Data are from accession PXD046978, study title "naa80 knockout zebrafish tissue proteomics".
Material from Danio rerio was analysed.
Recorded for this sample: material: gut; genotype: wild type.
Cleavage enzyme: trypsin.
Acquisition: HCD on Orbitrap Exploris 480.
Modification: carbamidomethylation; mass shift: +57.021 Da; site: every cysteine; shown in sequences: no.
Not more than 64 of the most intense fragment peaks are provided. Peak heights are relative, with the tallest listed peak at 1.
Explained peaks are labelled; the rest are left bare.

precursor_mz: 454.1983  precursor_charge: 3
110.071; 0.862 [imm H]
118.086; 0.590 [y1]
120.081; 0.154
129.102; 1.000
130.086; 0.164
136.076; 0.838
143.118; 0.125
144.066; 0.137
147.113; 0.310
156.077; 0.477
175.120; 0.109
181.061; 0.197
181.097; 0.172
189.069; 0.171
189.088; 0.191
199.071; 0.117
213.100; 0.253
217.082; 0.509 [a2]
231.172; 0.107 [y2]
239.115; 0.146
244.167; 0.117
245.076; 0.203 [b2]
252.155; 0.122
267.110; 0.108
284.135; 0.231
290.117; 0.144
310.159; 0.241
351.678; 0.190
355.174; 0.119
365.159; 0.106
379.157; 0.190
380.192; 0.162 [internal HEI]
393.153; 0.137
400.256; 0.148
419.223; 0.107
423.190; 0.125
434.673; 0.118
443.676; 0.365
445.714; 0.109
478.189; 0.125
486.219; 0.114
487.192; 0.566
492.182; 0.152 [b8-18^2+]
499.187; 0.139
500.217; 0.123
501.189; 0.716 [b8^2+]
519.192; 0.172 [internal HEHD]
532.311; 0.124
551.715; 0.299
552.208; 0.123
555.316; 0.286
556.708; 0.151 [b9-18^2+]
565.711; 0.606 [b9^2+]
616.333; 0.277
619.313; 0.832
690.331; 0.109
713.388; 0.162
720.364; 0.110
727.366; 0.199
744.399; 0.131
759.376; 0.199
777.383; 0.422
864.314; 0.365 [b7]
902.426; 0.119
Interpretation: DETHEHDHEIV - confident
Mods: none
Formula: C56H81N17O23
Matched intensity: 28%
Bond coverage: 5 of 10
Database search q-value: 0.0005
Protein: Fetuin B (fetub, E7FE90)
Position in protein: 372-382
Precursor neutral mass: 1359.573 Da
Termini: one end was not made by the enzyme